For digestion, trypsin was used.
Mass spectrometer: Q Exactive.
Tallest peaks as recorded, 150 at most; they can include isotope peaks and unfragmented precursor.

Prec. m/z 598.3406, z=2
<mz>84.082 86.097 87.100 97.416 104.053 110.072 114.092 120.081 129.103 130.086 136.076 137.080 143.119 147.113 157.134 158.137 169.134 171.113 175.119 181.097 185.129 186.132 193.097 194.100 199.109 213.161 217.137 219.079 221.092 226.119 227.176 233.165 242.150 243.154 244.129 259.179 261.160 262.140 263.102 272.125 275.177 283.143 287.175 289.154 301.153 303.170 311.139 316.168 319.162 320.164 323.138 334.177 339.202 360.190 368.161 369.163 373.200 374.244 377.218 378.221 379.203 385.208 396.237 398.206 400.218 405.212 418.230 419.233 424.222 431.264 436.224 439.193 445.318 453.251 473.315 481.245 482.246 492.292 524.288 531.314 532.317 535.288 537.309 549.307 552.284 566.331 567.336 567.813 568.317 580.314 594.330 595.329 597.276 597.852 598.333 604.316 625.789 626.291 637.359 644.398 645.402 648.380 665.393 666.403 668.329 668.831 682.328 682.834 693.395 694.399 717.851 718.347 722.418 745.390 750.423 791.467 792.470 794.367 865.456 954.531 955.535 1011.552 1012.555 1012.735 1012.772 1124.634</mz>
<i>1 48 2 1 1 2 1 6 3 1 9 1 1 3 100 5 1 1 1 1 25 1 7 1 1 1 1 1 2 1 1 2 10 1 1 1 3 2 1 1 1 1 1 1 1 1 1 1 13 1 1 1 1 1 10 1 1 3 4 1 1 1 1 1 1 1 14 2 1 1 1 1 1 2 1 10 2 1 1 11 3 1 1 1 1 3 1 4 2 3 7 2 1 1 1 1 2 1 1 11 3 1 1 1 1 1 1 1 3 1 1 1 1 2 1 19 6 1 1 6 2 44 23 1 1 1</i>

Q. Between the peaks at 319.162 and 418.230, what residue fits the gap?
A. The two peaks differ by 99.068; this matches valine (V), residue mass 99.068.

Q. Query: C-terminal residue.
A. Lysine [K].

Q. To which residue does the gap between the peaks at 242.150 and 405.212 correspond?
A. Here the gap is 163.062, a match for tyrosine (Y) with its residue mass of 163.063.

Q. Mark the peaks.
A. 147.113 y1 | 262.140 y2 | 319.162 y3 | 418.230 y4 | 531.314 y5 | 644.398 y6 | 791.467 y7 | 396.237 y7(2+) | 954.531 y8 | 1011.552 y9 | 1124.634 y10 | 185.129 b2 | 242.150 b3 | 405.212 b4 | 552.284 b5 | 129.103 y1-H2O | 130.086 y1-NH3 | 244.129 y2-H2O | 301.153 y3-H2O | 400.218 y4-H2O | 157.134 a2 | 377.218 a4 | 524.288 a5 | 598.333 p(2+) | 143.119 IG-CO internal | 171.113 IG internal | 193.097 GY-CO internal | 213.161 LV internal | 221.092 GY internal | 227.176 LL internal | 233.165 FL-CO internal | 261.160 FL internal | 272.125 VGD internal | 283.143 YF-CO internal | 311.139 YF internal | 334.177 IGY internal | 368.161 GYF internal | 374.244 FLL internal | 385.208 LVGD internal | 424.222 YFL internal | 473.315 FLLV internal | 481.245 IGYF internal | 537.309 YFLL internal | 84.082 immonium K-NH3 | 86.097 immonium L/I | 120.081 immonium F | 136.076 immonium Y | 87.100 immonium L/I M+1 | 137.080 immonium Y M+1 | 158.137 a2 M+1 | 186.132 b2 M+1 | 194.100 GY-CO internal M+1 | 243.154 b3 M+1 | 320.164 y3 M+1 | 369.163 GYF internal M+1 | 378.221 a4 M+1 | 419.233 y4 M+1 | 482.246 IGYF internal M+1 | 532.317 y5 M+1 | 645.402 y6 M+1 | 792.470 y7 M+1 | 955.535 y8 M+1 | 1012.555 y9 M+1

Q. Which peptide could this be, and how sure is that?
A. AIGYFLLVGDK [confident]

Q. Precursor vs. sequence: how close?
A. Calculated m/z: 598.3397; error: +1.5 ppm.